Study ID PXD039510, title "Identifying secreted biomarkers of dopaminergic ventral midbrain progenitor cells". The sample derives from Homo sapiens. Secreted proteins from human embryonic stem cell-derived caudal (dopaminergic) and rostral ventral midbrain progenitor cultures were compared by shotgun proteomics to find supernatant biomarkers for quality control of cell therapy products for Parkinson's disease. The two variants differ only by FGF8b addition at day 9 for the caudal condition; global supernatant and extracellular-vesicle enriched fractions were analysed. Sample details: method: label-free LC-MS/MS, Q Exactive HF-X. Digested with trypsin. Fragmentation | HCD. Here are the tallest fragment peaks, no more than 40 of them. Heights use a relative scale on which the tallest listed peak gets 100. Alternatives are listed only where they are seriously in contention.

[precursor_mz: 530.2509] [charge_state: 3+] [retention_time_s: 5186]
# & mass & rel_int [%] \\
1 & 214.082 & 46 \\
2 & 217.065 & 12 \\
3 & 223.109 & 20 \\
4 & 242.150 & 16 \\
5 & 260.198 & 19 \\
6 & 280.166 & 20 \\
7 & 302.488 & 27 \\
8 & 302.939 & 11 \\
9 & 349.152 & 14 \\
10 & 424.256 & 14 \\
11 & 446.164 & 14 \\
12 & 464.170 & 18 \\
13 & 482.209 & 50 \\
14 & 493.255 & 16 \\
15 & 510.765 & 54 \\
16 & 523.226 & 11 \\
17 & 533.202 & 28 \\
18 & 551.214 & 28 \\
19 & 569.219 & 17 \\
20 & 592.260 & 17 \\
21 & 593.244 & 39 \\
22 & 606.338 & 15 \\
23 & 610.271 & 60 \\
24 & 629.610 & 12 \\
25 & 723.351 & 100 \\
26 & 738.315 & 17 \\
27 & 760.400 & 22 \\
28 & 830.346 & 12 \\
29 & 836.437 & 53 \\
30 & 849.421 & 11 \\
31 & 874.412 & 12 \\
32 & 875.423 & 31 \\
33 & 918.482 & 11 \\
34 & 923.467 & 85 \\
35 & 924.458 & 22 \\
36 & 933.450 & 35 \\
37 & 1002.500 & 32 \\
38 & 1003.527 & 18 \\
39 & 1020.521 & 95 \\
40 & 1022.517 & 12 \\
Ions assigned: 260.198 (y(2) +LK) | 482.209 (y(3) +C[Cysteinyl]) | 610.271 (y(4) +Q) | 723.351 (y(5) +L) | 836.437 (y(6) +L) | 923.467 (y(7) +S) | 1020.521 (y(8) +P) | 510.765 (y(8)^2) | 569.219 (b(6)) | 592.260 (y(4)-H2O) | 593.244 (y(4)-NH3) | 1002.500 (y(8)-H2O) | 214.082 (b(3)-H2O) | 551.214 (b(6)-H2O) | 242.150 (internal LQ)
Leading candidate: SSGSSYPSLLQC[Cysteinyl]LK, 0.90
Calculated mass: 1587.7273 Da | Error: +2.3 ppm | Source protein: Trypsin (P00761) | Location: 134-147 | Organism: Sus scrofa